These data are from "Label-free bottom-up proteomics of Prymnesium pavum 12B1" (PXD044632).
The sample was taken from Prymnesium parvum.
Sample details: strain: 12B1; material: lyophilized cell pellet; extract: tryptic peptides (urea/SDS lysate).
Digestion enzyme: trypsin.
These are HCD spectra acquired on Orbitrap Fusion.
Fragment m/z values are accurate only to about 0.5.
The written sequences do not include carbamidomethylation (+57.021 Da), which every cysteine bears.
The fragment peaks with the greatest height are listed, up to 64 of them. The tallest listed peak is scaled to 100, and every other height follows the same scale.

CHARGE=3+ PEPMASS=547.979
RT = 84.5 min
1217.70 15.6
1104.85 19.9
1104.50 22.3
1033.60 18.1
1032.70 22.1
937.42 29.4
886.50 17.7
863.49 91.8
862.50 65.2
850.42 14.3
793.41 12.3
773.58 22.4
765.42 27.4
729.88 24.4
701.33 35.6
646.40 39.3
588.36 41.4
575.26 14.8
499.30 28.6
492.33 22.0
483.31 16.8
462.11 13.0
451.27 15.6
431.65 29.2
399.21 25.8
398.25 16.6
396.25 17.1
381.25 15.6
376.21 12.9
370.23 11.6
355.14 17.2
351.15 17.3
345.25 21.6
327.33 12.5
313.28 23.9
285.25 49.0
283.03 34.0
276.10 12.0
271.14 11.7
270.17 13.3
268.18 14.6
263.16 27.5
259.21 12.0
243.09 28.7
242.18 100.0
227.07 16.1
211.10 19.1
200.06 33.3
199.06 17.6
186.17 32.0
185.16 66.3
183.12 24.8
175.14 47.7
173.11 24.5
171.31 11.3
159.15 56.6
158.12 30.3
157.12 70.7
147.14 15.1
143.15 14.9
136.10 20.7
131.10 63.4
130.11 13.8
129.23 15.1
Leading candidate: LAGAIIAGLPAKDFER [near certain, 99%]
Modifications: none
Chemical formula: C75H124N20O21
Calculated monoisotopic mass: 1640.9250 Da
Bond coverage: 8 of 15
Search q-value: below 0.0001
Explained peaks: [(157.12, "a2 or y1-18"), (175.14, "y1"), (185.16, "b2"), (242.18, "b3"), (285.25, "a4"), (313.28, "b4"), (398.25, "a5"), (451.27, "y3"), (701.33, "y13^2"), (729.88, "y14^2"), (765.42, "y6"), (862.50, "y7"), (1032.70, "y9"), (1033.60, "y9 13C")]